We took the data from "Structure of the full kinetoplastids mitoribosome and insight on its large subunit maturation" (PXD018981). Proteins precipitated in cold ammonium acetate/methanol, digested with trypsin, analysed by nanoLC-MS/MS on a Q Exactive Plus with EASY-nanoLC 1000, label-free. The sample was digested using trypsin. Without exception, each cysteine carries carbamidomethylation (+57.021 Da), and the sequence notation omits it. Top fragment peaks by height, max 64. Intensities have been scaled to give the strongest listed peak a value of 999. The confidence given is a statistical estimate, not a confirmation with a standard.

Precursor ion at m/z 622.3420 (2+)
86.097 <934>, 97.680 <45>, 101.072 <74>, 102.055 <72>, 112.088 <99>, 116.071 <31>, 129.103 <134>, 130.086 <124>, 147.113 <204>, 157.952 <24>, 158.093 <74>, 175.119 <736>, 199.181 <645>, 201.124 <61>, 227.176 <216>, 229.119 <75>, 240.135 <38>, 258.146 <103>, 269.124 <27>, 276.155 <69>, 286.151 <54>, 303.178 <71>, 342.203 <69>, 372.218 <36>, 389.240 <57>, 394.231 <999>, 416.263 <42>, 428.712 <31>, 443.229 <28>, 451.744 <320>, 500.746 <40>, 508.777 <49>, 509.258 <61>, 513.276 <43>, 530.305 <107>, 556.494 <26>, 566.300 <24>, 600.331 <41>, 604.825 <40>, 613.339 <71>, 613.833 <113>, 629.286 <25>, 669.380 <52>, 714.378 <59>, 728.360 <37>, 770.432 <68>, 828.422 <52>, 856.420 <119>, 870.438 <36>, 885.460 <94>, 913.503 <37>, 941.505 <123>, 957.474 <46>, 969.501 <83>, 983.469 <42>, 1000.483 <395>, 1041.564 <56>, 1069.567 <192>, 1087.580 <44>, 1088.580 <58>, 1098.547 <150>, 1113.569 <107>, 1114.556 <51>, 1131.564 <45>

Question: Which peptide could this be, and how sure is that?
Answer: LLDDTRNIQR
Confidence in the match: 0.99
Next best: none

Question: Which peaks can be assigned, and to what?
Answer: 175.119 = y1; 303.178 = y2; 416.263 = y3; 530.305 = y4; 394.231 = y6++; 451.744 = y7++; 509.258 = y8++; 227.176 = b2; 342.203 = b3; 714.378 = b6; 828.422 = b7; 941.505 = b8; 1069.567 = b9; 158.093 = y1-NH3; 286.151 = y2-NH3; 513.276 = y4-NH3; 669.380 = y5-NH3; 770.432 = y6-NH3; 885.460 = y7-NH3; 443.229 = y7-NH3++; 1000.483 = y8-NH3; 500.746 = y8-NH3++; 1113.569 = y9-NH3; 199.181 = a2; 1041.564 = a9; 613.339 = p-H2O++; 613.833 = p-NH3++; 201.124 = int LD-CO; 229.119 = int LD; 86.097 = imm(L/I); 101.072 = imm(Q); 112.088 = imm(R-NH3)